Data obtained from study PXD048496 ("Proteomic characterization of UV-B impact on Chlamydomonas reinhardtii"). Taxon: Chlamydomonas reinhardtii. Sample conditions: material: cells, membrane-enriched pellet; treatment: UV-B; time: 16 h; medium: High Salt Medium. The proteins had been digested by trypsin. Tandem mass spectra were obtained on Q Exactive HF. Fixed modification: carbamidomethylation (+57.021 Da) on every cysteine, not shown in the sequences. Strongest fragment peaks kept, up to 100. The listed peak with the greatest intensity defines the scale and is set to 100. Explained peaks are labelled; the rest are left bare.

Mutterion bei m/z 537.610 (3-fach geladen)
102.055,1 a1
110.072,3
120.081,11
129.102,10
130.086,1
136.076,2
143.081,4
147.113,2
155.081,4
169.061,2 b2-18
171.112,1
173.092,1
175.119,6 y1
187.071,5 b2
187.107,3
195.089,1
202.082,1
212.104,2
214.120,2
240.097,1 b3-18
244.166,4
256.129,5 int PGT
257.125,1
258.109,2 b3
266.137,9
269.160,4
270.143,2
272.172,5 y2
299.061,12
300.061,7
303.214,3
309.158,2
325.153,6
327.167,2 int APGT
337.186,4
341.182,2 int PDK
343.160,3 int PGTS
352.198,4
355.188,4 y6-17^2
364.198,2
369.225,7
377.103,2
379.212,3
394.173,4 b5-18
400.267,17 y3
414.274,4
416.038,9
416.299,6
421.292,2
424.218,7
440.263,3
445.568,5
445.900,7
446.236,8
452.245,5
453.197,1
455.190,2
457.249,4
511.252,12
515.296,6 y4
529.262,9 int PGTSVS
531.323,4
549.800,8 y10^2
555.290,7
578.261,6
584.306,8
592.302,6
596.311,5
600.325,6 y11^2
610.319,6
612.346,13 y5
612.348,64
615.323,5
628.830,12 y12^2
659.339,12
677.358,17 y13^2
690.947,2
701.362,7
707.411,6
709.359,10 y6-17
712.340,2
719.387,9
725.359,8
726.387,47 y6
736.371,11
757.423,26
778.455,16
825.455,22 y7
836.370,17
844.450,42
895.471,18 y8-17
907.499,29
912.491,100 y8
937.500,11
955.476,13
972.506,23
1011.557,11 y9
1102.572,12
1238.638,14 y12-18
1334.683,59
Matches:
1. EGAPGTSVSVNPDKPR	99%
Modified residues: none; Elemental formula: C67H111N21O25; Calculated monoisotopic mass: 1609.8060 Da; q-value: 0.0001; Organism: Chlamydomonas reinhardtii; Residues whose order the peaks leave open: E1-G2
Probably co-isolated: AAAGGGGAGHEAAVPAPPR (3+, m/z 538.61): b2 143.08, b3 214.12, y3 369.23, y4 440.26, y8 778.46, b11 836.37, y9 907.50